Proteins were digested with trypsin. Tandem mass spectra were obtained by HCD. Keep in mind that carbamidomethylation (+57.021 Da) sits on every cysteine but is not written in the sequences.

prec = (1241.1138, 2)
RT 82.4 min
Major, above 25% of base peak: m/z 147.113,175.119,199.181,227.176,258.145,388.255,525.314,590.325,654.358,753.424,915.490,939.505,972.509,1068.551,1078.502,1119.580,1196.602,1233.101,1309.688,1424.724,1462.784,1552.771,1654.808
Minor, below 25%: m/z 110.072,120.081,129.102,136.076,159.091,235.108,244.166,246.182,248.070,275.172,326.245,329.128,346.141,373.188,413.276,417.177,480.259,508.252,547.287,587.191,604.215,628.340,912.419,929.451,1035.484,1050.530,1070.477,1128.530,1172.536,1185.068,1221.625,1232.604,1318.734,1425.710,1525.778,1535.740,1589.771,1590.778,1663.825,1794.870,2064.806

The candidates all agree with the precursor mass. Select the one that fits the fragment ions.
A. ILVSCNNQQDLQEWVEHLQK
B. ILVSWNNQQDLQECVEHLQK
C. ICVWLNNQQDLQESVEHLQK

A
Totals of matched b and y ions: 19 for A, 11 for B and 7 for C.

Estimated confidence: 99%
Fragment assignments: 110.072 (imm(H)); 129.102 (y1-H2O); 147.113 (y1); 159.091 (imm(W)); 199.181 (a2); 227.176 (b2); 248.070 (int SC); 258.145 (y2-NH3); 275.172 (y2); 326.245 (b3); 388.255 (y3); 413.276 (b4); 508.252 (int EHLQ); 525.314 (y4); 654.358 (y5); 753.424 (y6); 912.419 (b8-NH3); 929.451 (b8); 939.505 (y7); 1050.530 (y8-H2O); 1068.551 (y8); 1078.502 (y17++); 1172.536 (b10); 1196.602 (y9); 1232.604 (parent-NH3++); 1309.688 (y10); 1424.724 (y11); 1535.740 (y12-NH3); 1552.771 (y12); 1794.870 (y14)